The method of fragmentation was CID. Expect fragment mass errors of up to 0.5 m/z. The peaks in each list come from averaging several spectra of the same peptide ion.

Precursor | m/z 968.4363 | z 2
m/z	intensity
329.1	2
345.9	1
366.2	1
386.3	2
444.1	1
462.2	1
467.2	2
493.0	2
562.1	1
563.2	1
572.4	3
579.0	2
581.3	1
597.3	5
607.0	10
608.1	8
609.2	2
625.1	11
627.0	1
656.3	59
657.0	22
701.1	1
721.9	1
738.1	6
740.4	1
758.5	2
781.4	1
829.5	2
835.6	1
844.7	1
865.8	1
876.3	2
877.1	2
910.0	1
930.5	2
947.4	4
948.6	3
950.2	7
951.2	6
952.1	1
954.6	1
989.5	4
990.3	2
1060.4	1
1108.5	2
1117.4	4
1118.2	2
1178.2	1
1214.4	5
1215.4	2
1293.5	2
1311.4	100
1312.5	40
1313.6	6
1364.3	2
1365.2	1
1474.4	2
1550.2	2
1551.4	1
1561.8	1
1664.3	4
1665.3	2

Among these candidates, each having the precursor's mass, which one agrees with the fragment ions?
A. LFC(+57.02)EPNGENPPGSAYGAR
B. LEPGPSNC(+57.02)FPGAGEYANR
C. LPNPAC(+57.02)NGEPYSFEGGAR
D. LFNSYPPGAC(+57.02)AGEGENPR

D - LFNSYPPGAC(+57.02)AGEGENPR.

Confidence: 0.99
Matched peaks:
- 572.4: y(5)
- 989.5: y(9)
- 1117.4: y(11)
- 1214.4: y(12)
- 1311.4: y(13)
- 656.3: y(13)^2+
- 738.1: y(14)^2+
- 625.1: b(5)
- 947.4: b(9)
- 1364.3: b(13)
- 607.0: b(5)-18
- 597.3: a(5)
- 1215.4: y(12) isotope
- 1312.5: y(13) isotope
- 1365.2: b(13) isotope